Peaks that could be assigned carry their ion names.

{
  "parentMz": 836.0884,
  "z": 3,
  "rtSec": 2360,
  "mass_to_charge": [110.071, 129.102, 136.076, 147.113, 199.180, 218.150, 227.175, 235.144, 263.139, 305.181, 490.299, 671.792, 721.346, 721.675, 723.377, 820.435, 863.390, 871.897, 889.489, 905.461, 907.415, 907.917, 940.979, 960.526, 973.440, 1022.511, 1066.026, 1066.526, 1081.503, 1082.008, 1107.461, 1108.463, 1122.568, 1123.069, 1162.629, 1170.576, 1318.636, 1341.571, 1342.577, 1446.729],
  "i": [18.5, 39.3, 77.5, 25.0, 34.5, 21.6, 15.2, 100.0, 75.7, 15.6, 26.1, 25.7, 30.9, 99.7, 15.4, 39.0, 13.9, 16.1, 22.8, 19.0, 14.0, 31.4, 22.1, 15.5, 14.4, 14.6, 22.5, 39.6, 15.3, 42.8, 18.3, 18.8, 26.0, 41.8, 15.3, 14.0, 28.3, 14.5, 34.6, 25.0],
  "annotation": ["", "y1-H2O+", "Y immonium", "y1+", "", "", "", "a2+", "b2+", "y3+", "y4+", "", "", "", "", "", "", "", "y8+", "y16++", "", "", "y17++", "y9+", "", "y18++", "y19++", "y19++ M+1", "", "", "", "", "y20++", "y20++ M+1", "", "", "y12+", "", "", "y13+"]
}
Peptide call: YVLSYASYIKDDQAGGWVK[Carbamidomethyl]GTK (moderate, 75%)

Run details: Origin (species): Prevotella intermedia ATCC 25611 = DSM 20706. Sample details: strain: ATCC 25611. Proteins were proteolysed with trypsin. The mass spectrometer used for acquisition was Orbitrap Fusion Lumos.